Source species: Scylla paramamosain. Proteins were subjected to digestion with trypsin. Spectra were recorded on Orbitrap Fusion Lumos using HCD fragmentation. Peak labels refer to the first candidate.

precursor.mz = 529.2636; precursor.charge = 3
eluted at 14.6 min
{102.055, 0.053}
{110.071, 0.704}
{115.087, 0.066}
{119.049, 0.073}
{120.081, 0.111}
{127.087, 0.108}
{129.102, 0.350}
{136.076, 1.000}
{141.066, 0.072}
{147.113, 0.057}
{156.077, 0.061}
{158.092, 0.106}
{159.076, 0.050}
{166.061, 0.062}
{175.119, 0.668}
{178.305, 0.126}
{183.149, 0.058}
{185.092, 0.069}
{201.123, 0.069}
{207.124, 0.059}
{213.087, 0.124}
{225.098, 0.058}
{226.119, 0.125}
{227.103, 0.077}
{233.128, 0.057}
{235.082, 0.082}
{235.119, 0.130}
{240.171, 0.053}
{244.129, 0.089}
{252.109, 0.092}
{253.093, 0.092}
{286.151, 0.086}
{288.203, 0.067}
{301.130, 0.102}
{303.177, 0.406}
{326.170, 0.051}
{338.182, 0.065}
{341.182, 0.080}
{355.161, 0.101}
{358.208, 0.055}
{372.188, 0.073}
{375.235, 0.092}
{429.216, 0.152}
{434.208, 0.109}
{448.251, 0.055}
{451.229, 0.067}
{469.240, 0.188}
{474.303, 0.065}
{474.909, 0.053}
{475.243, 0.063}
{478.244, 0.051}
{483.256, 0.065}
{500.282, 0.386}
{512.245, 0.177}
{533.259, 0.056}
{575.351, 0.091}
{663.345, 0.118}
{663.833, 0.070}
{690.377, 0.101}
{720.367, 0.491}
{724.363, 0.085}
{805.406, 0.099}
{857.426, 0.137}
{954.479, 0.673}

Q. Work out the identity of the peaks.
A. 175.12 = y1, 500.28 = y4, 663.35 = y5, 720.37 = y6, 857.43 = y7, 429.22 = y7^2, 954.48 = y8, 474.91 = y12^3, 158.09 = y1-NH3, 483.26 = y4-NH3, 533.26 = y9-NH3^2, 233.13 = a2, 185.09 = int(PD-CO), 207.12 = int(PH-CO), 213.09 = int(PD), 226.12 = int(QP), 235.12 = int(PH), 244.13 = int(DK), 326.17 = int(PLD), 341.18 = int(PDK), 372.19 = int(DKQ), 469.24 = int(PDKQ), 110.07 = immonium H, 136.08 = immonium Y, 475.24 = y12^3+i

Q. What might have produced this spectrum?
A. YPDKQPHGYPLDR
How sure: 99%
Alternatives: -